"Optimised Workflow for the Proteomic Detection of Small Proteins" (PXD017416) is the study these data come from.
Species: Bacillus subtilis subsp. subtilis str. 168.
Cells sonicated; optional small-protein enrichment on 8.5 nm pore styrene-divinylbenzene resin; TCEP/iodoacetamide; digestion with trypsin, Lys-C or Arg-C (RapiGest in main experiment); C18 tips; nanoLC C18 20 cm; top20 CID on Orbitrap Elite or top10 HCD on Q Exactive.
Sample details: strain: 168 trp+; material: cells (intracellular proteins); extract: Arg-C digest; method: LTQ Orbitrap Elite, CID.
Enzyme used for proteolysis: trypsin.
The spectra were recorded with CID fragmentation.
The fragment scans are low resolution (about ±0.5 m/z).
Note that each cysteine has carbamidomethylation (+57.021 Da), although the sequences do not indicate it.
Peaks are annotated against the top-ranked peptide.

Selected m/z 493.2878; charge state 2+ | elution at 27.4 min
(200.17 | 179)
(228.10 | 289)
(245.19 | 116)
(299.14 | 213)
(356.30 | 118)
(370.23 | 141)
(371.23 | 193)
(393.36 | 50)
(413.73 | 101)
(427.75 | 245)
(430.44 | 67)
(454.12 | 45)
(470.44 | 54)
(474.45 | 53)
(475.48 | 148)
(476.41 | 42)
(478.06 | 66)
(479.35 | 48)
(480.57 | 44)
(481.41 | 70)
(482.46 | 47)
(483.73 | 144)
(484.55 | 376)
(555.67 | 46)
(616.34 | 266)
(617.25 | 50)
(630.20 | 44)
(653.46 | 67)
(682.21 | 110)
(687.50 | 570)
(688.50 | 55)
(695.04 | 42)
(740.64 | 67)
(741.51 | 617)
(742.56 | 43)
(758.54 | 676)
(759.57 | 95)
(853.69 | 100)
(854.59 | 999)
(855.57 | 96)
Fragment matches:
| m/z | ion |
|---|---|
| 245.19 | y2 +IL |
| 430.44 | y4 +GK |
| 616.34 | y6 +EG |
| 687.50 | y7 +A |
| 758.54 | y8 +A |
| 228.10 | b2 +NL |
| 299.14 | b3 +A |
| 370.23 | b4 +A |
| 741.51 | b8 |
| 854.59 | b9 +I |
| 356.30 | y3-NH3 |
| 470.44 | y5-NH3 |
| 740.64 | y8-H2O |
| 853.69 | y9-H2O |
| 481.41 | b5-H2O |
| 200.17 | a2 |
| 484.55 | prec-H2O^2+ |
| 617.25 | y6 13C |
| 688.50 | y7 13C |
| 742.56 | b8 13C |
| 759.57 | y8 13C |
| 855.57 | b9 13C |
Top candidate: NLAAEGGKIL
ID confidence: near certain, 99%
Also possible: none
Mods: none
Chemical formula: C43H76N12O14
Mass error: +0.7 ppm
Bond coverage: 6 of 9
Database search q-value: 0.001
Source protein: Small ribosomal subunit protein uS2 (rpsB, P21464)
Position in protein: 59-68
Taxon: Bacillus subtilis
Neutral mass: 984.561 Da